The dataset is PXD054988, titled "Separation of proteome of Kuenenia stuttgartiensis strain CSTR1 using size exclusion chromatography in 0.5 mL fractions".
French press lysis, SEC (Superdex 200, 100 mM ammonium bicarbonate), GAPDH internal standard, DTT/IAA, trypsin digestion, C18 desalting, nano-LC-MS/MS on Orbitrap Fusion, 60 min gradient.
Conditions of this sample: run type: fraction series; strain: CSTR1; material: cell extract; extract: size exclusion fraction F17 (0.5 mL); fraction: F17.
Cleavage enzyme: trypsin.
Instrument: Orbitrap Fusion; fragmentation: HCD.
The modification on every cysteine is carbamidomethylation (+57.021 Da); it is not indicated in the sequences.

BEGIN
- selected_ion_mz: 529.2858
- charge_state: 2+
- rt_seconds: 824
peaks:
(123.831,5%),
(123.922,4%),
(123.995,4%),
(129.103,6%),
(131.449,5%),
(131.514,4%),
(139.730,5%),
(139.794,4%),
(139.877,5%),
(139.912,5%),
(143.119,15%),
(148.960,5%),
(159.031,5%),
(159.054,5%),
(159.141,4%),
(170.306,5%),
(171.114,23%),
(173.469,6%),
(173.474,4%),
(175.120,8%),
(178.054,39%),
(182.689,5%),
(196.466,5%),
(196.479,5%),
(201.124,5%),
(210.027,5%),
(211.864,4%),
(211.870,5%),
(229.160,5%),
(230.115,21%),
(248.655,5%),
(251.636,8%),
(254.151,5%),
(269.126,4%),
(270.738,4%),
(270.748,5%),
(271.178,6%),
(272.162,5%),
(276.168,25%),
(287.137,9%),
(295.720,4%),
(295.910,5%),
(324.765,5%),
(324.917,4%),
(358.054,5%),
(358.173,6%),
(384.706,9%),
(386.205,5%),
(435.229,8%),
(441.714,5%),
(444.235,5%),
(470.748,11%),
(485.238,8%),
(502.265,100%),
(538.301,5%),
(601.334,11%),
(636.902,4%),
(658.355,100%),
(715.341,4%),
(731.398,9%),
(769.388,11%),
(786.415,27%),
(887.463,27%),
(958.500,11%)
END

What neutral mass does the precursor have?
The neutral mass is 1056.557 Da, from (m/z − 1.00728) × 2.

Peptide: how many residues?
It has 10 residues.

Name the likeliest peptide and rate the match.
VATQGVPETR (99%)

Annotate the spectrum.
a2 (143.119); b2 (171.114); y1 (175.120); int. TQ (230.115); b3-H2O (254.151); int. TQG-H2O (269.126); b3 (272.162); y2 (276.168); int. TQG (287.137); int. ATQG (358.173); y7-H2O^2 (384.706); int. TQGV (386.205); y8-H2O^2 (435.229); y8^2 (444.235); y9-H2O^2 (470.748); y4-NH3 (485.238); y4 (502.265); b6-H2O (538.301); y5 (601.334); y6 (658.355); y7-NH3 (769.388); y7 (786.415); y8 (887.463); y9 (958.500)